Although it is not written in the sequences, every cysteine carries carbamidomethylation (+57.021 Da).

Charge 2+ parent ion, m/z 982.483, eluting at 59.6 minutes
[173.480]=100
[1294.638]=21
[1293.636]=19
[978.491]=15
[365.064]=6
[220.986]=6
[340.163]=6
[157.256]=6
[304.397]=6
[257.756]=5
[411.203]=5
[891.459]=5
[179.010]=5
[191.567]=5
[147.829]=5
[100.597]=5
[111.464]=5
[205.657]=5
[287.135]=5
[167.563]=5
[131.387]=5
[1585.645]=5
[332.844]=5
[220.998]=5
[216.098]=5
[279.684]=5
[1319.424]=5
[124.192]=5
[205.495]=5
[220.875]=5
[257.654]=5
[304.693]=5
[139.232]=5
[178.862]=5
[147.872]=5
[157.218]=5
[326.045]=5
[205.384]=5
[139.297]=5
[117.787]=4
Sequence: SGAAAAEISDLSASSTAVAER
Chance of being right: 0.90
PTMs: none | Molecular formula: C79H134N24O34 | Calculated monoisotopic mass: 1962.9494 Da | Share of listed intensity explained: 24% | Cleavages seen: 5 of 20 | Protein's organism: Nitratidesulfovibrio vulgaris | Measured neutral mass: 1962.951 Da
Peak labels: 216.098 is b3 | 287.135 is b4 | 340.163 is b5-H2O | 411.203 is b6-H2O | 891.459 is y9 | 978.491 is y10 | 1293.636 is y13 | 1294.638 is y13 M+1

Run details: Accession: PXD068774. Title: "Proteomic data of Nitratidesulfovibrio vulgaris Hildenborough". The sample was taken from Nitratidesulfovibrio vulgaris str. Hildenborough. The study examines how the sulfonamide antibiotic sulfamethoxazole (SMX) affects the physiology and proteome of the sulfate-reducing bacterium Nitratidesulfovibrio vulgaris Hildenborough, which transforms SMX anaerobically. Triplicate cultures grown on hydrogen plus acetate with sulfate, with or without 100 µM SMX, and SMX cultures grown with lactate and sulfate were harvested in stationary phase for label-free shotgun proteomics. Experimental condition: strain: Hildenborough DSM 644; material: whole cell pellet; treatment: no sulfamethoxazole; dose: 0 µM; medium: hydrogen, acetate, sulfate; time: day 31, late stationary phase; extract: tryptic digest of crude extract. Protein digestion was performed with trypsin. The fragmentation method was HCD, and the measurements were made on Orbitrap Fusion.